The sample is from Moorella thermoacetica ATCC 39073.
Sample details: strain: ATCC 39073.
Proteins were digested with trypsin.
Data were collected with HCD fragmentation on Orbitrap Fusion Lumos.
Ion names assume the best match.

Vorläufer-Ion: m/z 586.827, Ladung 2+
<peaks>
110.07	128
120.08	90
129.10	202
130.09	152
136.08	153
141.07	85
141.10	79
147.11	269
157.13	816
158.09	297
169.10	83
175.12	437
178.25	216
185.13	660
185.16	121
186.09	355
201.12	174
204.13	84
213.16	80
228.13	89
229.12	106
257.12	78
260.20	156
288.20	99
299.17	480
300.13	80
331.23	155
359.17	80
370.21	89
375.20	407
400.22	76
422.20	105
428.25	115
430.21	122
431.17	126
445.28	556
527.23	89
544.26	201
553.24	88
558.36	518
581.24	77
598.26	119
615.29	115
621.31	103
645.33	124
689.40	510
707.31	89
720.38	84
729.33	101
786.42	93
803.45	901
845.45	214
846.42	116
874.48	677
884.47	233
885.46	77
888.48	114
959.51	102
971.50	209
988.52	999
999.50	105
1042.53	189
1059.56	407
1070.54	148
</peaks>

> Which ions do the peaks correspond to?
129.10 -> y1-H2O; 130.09 -> y1-NH3; 147.11 -> y1; 157.13 -> a2; 158.09 -> AN-CO internal; 185.13 -> b2; 186.09 -> AN internal; 228.13 -> IN internal; 257.12 -> ANA internal; 260.20 -> y2; 299.17 -> b3; 300.13 -> NAN internal; 331.23 -> y3; 359.17 -> NMI internal; 370.21 -> b4; 428.25 -> y4-NH3; 430.21 -> ANMI internal; 445.28 -> y4; 558.36 -> y5; 598.26 -> b6-NH3; 615.29 -> b6; 689.40 -> y6; 786.42 -> y7-NH3; 803.45 -> y7; 874.48 -> y8; 971.50 -> y9-NH3; 988.52 -> y9; 1042.53 -> y10-NH3; 1059.56 -> y10

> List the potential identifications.
LANANMINALK, 0.99

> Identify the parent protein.
5-oxoprolinase (ATP-hydrolyzing) (Moth_1967, Q2RH24), residues 419 to 429; number of other genes with the same peptide: 1.

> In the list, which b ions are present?
b2, b3, b4 and b6.

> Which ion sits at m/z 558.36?
Ion y5 is the peak at m/z 558.36: the last 5 residues (INALK), charge 1+.